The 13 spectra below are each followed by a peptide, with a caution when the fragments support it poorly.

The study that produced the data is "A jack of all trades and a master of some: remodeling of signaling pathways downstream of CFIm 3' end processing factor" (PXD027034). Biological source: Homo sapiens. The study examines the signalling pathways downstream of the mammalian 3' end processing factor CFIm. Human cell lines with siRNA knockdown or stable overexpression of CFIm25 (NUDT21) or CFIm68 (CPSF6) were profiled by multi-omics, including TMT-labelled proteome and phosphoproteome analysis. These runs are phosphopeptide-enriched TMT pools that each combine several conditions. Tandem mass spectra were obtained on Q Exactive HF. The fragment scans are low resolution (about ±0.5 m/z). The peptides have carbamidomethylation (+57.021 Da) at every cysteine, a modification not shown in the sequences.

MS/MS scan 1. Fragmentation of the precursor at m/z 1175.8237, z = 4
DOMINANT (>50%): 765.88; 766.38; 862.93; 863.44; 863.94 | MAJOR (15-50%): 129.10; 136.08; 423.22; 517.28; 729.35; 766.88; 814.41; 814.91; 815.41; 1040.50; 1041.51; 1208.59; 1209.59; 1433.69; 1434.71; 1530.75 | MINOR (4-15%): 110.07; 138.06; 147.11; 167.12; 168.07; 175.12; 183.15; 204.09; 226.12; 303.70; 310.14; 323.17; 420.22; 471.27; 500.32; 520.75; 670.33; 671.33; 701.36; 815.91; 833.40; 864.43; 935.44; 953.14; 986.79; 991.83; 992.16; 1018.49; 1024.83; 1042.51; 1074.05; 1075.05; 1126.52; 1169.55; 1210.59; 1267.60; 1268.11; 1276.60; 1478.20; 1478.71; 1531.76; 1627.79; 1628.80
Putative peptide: unknown
Precursor neutral mass: 4699.266 Da

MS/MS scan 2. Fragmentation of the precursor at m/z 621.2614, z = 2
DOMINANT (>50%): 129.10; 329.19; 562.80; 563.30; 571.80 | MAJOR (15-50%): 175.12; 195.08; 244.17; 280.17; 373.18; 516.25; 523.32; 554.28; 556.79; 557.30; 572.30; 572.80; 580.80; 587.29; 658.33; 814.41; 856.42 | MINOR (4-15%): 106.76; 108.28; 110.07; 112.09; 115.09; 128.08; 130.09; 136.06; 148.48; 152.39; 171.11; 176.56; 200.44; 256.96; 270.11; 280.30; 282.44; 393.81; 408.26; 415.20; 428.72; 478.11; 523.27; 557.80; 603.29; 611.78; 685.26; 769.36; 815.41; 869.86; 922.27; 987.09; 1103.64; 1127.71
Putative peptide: (ac)-STGPTAATGS(ph)NR (0.75); else (ac)-STGPTAAT(ph)GSNR (0.20)
From protein: Vesicle-associated membrane protein 3 (VAMP3, Q15836) | Taxon: Homo sapiens | Precursor neutral mass: 1240.508 Da
Peak labels, taking the likeliest candidate: 175.12 [y1] | 270.11 [b3-H2O] | 415.20 [y4-H3PO4] | 516.25 [y5-H3PO4] | 556.79 [y11²⁺] | 557.30 [b6] | 571.80 [p-H3PO4²⁺] | 587.29 [y6-H3PO4] | 658.33 [y7-H3PO4] | 685.26 [y6] | 856.42 [y9-H3PO4]

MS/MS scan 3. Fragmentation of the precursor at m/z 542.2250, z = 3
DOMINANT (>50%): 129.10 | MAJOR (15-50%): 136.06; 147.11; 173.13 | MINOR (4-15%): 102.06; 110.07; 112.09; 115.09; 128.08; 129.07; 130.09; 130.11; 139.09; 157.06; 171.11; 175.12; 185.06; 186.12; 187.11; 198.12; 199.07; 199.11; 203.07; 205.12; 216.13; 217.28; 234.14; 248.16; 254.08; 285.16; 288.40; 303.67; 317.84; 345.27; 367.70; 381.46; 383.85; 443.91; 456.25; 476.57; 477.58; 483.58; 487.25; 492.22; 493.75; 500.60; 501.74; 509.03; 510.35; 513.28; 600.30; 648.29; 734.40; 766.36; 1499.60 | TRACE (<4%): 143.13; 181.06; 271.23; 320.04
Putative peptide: KSM(ox)YEEEINET(ph)R (0.40); else KS(ph)M(ox)YEEEINETR (0.40); else KSM(ox)Y(ph)EEEINETR (0.10)
From protein: Lamin-B1 (LMNB1, P20700) | Taxon: Homo sapiens | Precursor neutral mass: 1623.653 Da
Peak labels, taking the likeliest candidate: 136.06 [imm Y] | 157.06 [y1-H2O] | 173.13 [b3-H2O²⁺] | 175.12 [y1] | 198.12 [b2-H2O] | 199.07 [b2-NH3] | 216.13 [b2] | 345.27 [b3-H2O] | 477.58 [y7-NH3²⁺] | 766.36 [b6-H2O]

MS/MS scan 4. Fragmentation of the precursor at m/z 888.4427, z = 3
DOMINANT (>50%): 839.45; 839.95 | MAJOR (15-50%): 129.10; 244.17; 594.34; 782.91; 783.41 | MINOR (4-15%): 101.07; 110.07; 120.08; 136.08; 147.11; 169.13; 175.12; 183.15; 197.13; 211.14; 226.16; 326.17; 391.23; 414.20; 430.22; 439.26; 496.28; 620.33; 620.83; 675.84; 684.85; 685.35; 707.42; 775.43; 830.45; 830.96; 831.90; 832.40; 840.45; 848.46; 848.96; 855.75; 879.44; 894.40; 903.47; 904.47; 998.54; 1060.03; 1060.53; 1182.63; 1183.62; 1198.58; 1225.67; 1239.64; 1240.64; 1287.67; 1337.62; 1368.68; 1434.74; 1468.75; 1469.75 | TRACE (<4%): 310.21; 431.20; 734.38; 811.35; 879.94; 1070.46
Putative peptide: unknown
Precursor neutral mass: 2662.306 Da

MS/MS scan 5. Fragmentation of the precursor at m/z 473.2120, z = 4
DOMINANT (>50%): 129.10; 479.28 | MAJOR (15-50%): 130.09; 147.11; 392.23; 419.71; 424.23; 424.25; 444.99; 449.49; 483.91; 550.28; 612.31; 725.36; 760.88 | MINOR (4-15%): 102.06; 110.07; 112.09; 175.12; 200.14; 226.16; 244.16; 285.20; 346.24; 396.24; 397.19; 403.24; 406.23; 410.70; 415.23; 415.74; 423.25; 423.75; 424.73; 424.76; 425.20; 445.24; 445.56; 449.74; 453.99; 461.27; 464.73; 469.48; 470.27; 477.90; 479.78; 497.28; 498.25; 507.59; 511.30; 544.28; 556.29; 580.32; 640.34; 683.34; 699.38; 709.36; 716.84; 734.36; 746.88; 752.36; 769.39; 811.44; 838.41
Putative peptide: RPTTSRVAPSS(ph)PGSSS(ph)R (0.30); else RPTTSRVAPSSPGSS(ph)S(ph)R (0.25); else RPTTSRVAPSSPGS(ph)SS(ph)R (0.10); else RPTTSRVAPSS(ph)PGS(ph)SSR (0.10)
Precursor neutral mass: 1888.819 Da
Peak labels, taking the likeliest candidate: 129.10 [a1] | 175.12 [y1] | 226.16 [a2] | 244.16 [y2-H3PO4] | 479.28 [y13³⁺] | 483.91 [b9²⁺] | 699.38 [b6]

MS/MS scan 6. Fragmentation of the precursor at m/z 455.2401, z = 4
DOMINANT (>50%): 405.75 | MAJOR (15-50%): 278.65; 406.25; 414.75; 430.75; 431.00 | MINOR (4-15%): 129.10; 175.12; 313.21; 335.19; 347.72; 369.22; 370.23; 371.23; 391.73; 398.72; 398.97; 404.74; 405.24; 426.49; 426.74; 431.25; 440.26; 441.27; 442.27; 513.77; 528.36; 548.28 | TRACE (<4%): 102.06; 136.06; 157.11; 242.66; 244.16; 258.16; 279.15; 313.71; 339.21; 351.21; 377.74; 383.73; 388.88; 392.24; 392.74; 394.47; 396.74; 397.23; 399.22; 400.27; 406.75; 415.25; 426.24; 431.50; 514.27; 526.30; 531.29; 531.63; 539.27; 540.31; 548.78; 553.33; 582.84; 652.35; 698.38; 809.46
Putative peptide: unassigned
Precursor neutral mass: 1816.931 Da

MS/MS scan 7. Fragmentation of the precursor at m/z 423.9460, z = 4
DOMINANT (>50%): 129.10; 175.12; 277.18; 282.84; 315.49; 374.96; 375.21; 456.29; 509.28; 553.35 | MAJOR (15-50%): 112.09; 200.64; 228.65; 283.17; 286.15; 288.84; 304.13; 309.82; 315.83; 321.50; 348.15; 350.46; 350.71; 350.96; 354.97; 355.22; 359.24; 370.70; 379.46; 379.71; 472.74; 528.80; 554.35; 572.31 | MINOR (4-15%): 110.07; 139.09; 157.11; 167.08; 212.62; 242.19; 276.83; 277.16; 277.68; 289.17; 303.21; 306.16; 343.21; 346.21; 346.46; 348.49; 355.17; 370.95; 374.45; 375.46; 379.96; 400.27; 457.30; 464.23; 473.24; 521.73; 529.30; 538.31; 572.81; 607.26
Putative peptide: none found
Precursor neutral mass: 1691.755 Da

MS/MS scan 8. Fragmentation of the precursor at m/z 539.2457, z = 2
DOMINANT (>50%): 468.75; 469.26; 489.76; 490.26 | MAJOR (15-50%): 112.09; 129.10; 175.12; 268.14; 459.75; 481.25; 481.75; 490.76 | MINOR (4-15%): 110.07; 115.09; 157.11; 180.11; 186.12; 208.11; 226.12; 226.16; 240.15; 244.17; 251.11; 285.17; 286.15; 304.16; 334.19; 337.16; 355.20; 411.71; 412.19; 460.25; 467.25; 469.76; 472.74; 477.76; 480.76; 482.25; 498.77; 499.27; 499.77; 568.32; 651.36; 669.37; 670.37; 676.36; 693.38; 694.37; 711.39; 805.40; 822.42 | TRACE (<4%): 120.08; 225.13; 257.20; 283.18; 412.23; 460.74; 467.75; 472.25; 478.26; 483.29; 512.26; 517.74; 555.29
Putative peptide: RPDGQPAT(ph)R (0.95)
Backbone bonds with an ion: 2 of 8 | From protein: Basement membrane-specific heparan sulfate proteoglycan core protein (HSPG2, P98160) | Taxon: Homo sapiens | Precursor neutral mass: 1076.477 Da
Peak labels: 129.10 [a1] | 157.11 [y1-H2O] | 175.12 [y1] | 226.16 [a2] | 489.76 [p-H3PO4²⁺] | 651.36 [b6] | 805.40 [b8-H3PO4]

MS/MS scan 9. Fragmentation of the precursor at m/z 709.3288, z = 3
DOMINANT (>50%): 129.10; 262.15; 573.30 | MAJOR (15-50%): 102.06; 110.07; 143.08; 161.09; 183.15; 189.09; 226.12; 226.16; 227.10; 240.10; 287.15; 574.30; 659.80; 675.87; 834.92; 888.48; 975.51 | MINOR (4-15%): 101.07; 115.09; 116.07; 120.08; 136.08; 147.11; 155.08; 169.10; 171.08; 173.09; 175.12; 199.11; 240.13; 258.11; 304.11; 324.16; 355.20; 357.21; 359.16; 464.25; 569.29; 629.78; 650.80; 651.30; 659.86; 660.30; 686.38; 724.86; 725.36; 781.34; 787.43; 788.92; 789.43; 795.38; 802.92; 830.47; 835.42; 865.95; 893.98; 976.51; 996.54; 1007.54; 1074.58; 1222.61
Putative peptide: no confident match
Precursor neutral mass: 2124.965 Da

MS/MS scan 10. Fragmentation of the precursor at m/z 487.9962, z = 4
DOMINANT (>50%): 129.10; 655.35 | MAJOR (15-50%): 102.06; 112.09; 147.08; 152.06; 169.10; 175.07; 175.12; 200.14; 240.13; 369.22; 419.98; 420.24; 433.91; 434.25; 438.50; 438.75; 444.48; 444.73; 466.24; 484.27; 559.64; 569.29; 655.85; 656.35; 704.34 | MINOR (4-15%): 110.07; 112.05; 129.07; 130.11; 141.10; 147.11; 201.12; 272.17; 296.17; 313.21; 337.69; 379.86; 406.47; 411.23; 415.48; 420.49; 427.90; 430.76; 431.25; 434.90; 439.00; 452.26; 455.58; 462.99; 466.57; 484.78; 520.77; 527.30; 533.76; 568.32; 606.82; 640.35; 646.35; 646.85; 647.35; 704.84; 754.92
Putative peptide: SSPAAKPGSTPS(ph)RPSSAKR (0.25); else SSPAAKPGSTPSRPSS(ph)AKR (0.25); else SSPAAKPGST(ph)PSRPSSAKR (0.25); else SSPAAKPGSTPSRPS(ph)SAKR (0.20)
From protein: Microtubule-associated protein RP/EB family member 2 (MAPRE2, Q15555) | Taxon: Homo sapiens | Precursor neutral mass: 1947.956 Da
Peak labels, taking the likeliest candidate: 147.08 [a2] | 175.07 [y1 or b2] | 272.17 [b3] | 655.85 [y12²⁺] | 704.34 [y13²⁺]

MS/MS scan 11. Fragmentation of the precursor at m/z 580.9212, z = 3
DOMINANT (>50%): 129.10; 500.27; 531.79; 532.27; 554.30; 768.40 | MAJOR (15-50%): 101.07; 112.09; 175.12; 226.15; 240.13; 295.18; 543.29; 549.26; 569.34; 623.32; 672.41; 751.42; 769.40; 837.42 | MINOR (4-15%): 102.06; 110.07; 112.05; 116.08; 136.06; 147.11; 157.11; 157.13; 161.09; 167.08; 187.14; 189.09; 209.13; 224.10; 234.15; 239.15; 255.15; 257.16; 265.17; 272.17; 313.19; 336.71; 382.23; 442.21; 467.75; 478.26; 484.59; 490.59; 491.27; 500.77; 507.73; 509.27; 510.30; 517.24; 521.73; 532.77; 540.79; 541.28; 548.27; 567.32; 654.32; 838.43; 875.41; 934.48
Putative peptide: no confident match
Precursor neutral mass: 1739.742 Da

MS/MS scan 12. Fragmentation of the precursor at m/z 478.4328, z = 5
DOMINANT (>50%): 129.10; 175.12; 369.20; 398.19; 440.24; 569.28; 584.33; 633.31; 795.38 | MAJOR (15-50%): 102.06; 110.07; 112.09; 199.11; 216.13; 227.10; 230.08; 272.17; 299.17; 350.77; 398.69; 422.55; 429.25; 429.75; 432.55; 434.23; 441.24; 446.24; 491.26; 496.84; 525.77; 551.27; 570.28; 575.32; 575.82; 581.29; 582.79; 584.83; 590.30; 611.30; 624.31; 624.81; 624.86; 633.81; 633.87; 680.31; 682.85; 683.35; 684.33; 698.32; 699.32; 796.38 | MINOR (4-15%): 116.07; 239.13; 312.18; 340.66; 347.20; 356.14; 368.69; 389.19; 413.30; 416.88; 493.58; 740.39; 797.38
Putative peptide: not identified
Precursor neutral mass: 2387.128 Da

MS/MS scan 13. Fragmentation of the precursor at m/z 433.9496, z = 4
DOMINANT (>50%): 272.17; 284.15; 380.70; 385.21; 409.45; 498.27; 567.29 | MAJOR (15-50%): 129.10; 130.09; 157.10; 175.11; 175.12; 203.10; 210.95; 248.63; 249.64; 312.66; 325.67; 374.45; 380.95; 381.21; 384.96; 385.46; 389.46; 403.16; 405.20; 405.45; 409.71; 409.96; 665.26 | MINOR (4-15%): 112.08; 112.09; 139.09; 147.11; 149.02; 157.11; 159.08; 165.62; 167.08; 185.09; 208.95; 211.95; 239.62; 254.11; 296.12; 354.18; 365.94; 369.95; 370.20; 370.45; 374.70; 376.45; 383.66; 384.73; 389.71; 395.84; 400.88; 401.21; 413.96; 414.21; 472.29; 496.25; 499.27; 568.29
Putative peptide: TRDKEQGAT(ph)GHAEPR (0.80); else T(ph)RDKEQGATGHAEPR (0.20)
Precursor neutral mass: 1731.769 Da
Peak labels, taking the likeliest candidate: 157.10 [y1-H2O] | 175.11 [y1] | 254.11 [y2-H2O] | 272.17 [y2] | 401.21 [y3] | 409.45 [p-H3PO4⁴⁺] | 472.29 [y4]